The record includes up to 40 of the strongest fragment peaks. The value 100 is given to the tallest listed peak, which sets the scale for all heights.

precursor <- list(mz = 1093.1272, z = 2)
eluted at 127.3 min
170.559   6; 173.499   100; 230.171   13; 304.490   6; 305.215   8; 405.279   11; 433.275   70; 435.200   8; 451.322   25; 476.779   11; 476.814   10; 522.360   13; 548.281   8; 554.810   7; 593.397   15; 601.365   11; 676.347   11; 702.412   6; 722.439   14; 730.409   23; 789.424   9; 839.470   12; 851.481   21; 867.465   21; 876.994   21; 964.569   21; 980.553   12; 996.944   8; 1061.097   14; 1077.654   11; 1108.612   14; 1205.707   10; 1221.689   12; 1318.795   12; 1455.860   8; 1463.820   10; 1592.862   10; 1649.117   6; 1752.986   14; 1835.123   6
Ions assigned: 451.32 -> y1, 522.36 -> y2, 593.40 -> y3, 722.44 -> y4, 851.48 -> y5, 964.57 -> y6, 1077.65 -> y7, 1205.71 -> y8, 1318.80 -> y9, 1455.86 -> y10, 1752.99 -> y13, 876.99 -> y13²⁺, 433.28 -> b1, 601.37 -> b3, 730.41 -> b4, 867.47 -> b5, 980.55 -> b6, 1108.61 -> b7, 554.81 -> b7²⁺, 1221.69 -> b8, 1463.82 -> b10, 1592.86 -> b11, 405.28 -> a1, 702.41 -> a4, 839.47 -> a5, 435.20 -> int. PAEH, 548.28 -> int. PAEHL, 676.35 -> int. PAEHLQ, 305.22 -> whole tag
Candidates:
1. [+304.2071]-QPAEHLQLLEEAAK[+304.2071] | 99%
Mods: a TMTpro tag on the N-terminus and a TMTpro tag on K14
Precursor mass error: -0.1 ppm
Explained intensity: 70%
Organism: Mus musculus
Order not fixed by the main ion series: P2-A3

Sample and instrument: The origin of the sample is Mus musculus. Cleaved with trypsin. Fragmentation: HCD; instrument: Orbitrap Fusion.